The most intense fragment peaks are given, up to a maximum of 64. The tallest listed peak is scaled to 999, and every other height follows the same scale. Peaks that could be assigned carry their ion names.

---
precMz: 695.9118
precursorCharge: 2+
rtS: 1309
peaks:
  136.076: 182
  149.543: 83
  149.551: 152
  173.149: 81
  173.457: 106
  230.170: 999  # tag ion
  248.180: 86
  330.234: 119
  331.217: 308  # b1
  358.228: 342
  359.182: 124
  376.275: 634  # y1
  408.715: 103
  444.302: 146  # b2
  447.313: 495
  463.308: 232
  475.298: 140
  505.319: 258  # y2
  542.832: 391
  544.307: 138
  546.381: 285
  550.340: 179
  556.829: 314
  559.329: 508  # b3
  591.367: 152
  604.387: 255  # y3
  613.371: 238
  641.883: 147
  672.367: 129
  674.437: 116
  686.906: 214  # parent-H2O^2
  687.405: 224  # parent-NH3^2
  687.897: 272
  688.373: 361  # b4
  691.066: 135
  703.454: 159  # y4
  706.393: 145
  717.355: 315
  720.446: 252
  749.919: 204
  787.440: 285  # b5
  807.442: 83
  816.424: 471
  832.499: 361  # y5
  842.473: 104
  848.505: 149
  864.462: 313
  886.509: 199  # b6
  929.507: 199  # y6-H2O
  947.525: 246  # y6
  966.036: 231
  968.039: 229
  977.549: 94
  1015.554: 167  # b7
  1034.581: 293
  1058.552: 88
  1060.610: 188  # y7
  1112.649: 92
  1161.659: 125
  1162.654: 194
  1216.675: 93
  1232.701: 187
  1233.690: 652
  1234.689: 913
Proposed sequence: [TMT6plex]-TIDEVVEK[TMT6plex] 0.99
Modified residues: a TMT 6/10/11-plex tag on the N-terminus and a TMT 6/10/11-plex tag on K8
Molecular formula: C56[13C]8H109N11[15N]2O20
Share of listed intensity explained: 36%
Bond coverage: 7 of 7
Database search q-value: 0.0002

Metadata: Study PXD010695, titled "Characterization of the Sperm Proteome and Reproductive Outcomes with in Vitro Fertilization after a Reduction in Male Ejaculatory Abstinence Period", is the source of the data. Derived from Homo sapiens. The sample: material: sperm from semen; clinical group: normal. The protease here was trypsin. Instrument and fragmentation method: Orbitrap Fusion, HCD.